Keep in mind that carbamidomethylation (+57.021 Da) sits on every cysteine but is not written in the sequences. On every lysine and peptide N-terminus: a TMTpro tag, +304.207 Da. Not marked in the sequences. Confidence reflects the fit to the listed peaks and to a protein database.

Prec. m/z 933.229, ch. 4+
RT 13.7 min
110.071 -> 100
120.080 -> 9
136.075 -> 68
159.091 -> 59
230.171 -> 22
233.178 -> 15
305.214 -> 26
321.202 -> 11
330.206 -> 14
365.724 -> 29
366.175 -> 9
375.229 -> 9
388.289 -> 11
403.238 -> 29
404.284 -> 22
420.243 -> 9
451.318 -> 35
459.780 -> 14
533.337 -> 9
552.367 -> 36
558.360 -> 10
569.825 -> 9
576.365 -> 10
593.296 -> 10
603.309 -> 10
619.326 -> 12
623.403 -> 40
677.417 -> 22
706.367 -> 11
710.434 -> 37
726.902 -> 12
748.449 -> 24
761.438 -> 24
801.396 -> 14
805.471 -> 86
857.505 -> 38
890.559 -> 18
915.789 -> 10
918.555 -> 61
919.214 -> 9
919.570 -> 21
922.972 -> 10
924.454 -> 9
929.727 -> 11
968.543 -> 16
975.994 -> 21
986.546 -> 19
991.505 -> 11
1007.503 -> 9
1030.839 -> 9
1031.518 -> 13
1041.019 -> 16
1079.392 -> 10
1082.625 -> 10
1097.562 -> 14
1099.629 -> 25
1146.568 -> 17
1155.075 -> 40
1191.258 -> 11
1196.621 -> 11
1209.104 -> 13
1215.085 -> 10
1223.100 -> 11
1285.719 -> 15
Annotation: 451.318 = y(1) +K, 552.367 = y(2) +T, 623.403 = y(3) +A, 710.434 = y(4) +S, 857.505 = y(5) +F, 986.546 = y(6) +E, 1099.629 = y(7) +L, 1285.719 = y(8) +W, 404.284 = b(1) +V, 576.365 = b(3) +AT, 677.417 = b(4) +T, 748.449 = b(5) +A, 805.471 = b(6) +G, 918.555 = b(7) +L, 975.994 = b(16)(2+), 1223.100 = b(20)(2+), 1007.503 = b(24)(3+), 968.543 = y(6)-H2O, 558.360 = b(3)-H2O, 1031.518 = b(17)-H2O(2+), 890.559 = a(7), 366.175 = int. IDH, 110.071 = immonium H, 120.080 = immonium F, 136.075 = immonium Y, 159.091 = immonium W, 305.214 = tag ion
Leading candidate: VATTAGLYGSNLMEHTEIDHWLEFSATK - 0.99
Molecular formula: C155[13C]14H259N37[15N]4O51S | Calculated monoisotopic mass: 3728.9005 Da | Backbone bonds with an ion: 15 of 27 | From protein: Bifunctional glutamate/proline--tRNA ligase (EPRS1, P07814) | Taxon: Homo sapiens | Precursor neutral mass: 3728.887 Da

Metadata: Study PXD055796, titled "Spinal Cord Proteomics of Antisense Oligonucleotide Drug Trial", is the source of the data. Sample origin: Homo sapiens. Experimental condition: run type: fraction series; material: spinal cord tissue; extract: high-pH reversed-phase peptide fraction; fraction: 06. Digested with trypsin. Instrument: Orbitrap Astral (fragmentation by HCD).